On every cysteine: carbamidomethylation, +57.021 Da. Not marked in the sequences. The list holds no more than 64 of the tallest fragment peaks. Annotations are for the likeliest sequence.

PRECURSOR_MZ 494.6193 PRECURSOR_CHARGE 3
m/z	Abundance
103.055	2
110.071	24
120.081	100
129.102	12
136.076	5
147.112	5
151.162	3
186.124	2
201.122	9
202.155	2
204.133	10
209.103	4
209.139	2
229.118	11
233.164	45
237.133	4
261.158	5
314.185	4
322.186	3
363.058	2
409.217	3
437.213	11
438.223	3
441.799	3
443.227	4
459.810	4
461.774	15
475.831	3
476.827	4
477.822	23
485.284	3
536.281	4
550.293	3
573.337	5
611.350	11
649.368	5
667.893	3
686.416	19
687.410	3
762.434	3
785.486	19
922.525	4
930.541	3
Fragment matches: y1 (147.112), y2 (204.133), y5 (573.337), y6 (686.416), y7 (785.486), y8++ (461.774), y11++ (611.350), y12++ (667.893), b2 (261.158), y1-H2O (129.102), y2-H2O (186.124), y4-NH3 (443.227), a2 (233.164), internal ID-CO (201.122), internal AH (209.103), internal HV-CO (209.139), internal ID (229.118), internal HV (237.133), internal LAH (322.186), internal DLAH (437.213), Imm-H (110.071), Imm-F (120.081)
Putative peptide: FIDLAHVLLQQGK
Posterior probability: 99%
Lower-ranked matches: nothing close
PTMs: none
Theoretical neutral mass: 1480.8402 Da
Intensity explained: 78%
Neutral mass: 1480.836 Da
Stretches of unproven order: D3-A5, L9-Q11

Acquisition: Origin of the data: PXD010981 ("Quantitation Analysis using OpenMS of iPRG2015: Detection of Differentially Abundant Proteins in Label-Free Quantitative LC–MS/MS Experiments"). The specimen is from Saccharomyces cerevisiae. Sample conditions: strain: S288c (ATCC 204508); material: tryptic digest of whole cells with spiked-in protein digests; spike-in mixture: sample 1. enzyme=trypsin. Spectra were recorded on Q Exactive using HCD fragmentation.